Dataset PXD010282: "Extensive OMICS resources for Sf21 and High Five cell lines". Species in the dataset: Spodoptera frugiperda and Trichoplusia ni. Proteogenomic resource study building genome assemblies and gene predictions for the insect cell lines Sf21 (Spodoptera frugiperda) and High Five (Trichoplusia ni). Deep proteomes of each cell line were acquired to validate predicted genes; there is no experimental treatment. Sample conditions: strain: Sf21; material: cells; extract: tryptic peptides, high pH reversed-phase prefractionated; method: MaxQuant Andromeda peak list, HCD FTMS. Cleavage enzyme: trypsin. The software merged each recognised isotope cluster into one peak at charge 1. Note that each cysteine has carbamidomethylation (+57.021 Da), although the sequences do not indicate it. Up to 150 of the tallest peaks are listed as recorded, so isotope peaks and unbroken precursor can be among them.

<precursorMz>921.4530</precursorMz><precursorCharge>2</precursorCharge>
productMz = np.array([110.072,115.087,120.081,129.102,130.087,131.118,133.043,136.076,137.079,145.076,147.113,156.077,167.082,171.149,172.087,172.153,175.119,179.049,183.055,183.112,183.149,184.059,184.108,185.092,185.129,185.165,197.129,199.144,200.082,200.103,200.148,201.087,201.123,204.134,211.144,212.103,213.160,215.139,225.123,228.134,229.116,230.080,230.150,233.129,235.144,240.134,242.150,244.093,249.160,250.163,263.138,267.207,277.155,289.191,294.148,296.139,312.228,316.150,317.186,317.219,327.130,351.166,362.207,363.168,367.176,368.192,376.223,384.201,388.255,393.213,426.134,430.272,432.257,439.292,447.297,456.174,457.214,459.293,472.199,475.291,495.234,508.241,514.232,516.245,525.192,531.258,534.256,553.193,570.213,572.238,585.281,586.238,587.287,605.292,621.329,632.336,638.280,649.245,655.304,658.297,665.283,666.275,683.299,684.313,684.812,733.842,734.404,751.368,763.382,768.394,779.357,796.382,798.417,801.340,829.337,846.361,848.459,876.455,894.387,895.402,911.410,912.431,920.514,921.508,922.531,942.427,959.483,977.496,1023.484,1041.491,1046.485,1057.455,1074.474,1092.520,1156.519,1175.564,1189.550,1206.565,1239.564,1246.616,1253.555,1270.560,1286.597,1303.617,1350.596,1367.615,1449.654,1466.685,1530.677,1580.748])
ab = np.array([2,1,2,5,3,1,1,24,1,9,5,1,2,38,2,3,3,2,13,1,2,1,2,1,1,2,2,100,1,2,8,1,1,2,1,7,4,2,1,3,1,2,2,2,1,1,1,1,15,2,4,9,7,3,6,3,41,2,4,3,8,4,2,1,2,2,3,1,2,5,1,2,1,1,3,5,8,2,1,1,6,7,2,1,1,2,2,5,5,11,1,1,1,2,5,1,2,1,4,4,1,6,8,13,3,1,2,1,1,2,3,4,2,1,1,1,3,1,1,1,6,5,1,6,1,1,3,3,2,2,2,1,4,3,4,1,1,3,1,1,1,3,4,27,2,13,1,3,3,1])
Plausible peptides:
#1 VVLYPNDENLIDYM(+15.99)K | near certain, 99%
Mods: oxidation on M14; Chemical formula: C83H128N18O27S; Precursor mass error: -0.1 ppm; Intensity explained: 67%; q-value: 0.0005; Measured neutral mass: 1840.891 Da
Ion assignments: 147.11 (y1), 294.15 (y2), 457.21 (y3), 572.24 (y4), 1041.49 (y8), 1156.52 (y9), 1270.56 (y10), 1367.62 (y11), 684.31 (y11++), 1530.68 (y12), 199.14 (b2), 312.23 (b3), 475.29 (b4), 129.10 (y1-H2O), 130.09 (y1-NH3), 230.15 (y2-CH4SO), 393.21 (y3-CH4SO), 508.24 (y4-CH4SO), 621.33 (y5-CH4SO), 734.40 (y6-CH4SO), 977.50 (y8-CH4SO), 1023.48 (y8-H2O), 1092.52 (y9-CH4SO), 1206.57 (y10-CH4SO), 1303.62 (y11-CH4SO), 1350.60 (y11-NH3), 1466.69 (y12-CH4SO), 171.15 (a2), 447.30 (a4), 184.11 (internal PN-CO), 185.17 (internal VL-CO), 201.12 (internal ID-CO), 212.10 (internal PN), 213.16 (internal VL), 228.13 (internal NL), 229.12 (internal ID), 244.09 (internal EN), 249.16 (internal LY-CO), 277.16 (internal LY), 327.13 (internal PND), 376.22 (internal VLY), 426.13 (internal DYM(+15.99)), 456.17 (internal PNDE), 570.21 (internal PNDEN), 683.30 (internal PNDENL), 136.08 (immonium Y), 137.08 (immonium Y 13C), 172.15 (a2 13C), 200.15 (b2 13C), 250.16 (internal LY-CO 13C), 684.81 (y11++ 13C)